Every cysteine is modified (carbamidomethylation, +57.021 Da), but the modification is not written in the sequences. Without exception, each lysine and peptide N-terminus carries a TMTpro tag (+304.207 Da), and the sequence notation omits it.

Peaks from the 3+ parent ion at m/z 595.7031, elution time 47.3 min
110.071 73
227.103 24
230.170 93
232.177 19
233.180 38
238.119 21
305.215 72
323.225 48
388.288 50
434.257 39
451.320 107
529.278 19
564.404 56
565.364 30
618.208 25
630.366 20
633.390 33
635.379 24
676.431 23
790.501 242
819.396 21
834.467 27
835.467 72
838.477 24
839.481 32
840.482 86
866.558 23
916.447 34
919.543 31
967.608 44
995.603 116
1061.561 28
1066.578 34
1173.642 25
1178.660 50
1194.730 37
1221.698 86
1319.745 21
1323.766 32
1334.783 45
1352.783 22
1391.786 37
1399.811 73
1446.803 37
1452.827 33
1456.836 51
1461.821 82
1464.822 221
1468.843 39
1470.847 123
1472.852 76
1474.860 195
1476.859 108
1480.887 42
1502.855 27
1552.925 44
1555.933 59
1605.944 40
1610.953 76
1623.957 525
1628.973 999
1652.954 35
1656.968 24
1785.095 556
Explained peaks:
- cleaved tag, 305.22
- b1, 434.26
- y1, 451.32
- y2, 564.40
- y6^2, 676.43
- y4, 790.50
- b2, 866.56
- y5, 919.54
- a3, 967.61
- b3, 995.60
- b5, 1221.70
- b6, 1334.78
- p, 1785.10
Proposed peptides:
  EKEPELK: 90%
Mods: only the fixed ones
Calculated mass: 1784.0865 Da
Intensity explained: 26%
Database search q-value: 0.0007
Observed mass: 1784.087 Da
Stretches of unproven order: P4-E5

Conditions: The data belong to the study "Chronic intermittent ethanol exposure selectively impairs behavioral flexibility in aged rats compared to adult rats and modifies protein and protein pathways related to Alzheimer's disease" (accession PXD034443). Derived from Rattus norvegicus. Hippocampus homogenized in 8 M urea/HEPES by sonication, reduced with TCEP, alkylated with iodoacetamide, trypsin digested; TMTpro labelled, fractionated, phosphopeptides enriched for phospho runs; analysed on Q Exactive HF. Sample details: material: hippocampus; time: young adult (8 weeks old at start); tmt mix: ethanol gavage and water gavage rats; fraction: 2. Digestion was done with trypsin. Which instrument? Q Exactive HF.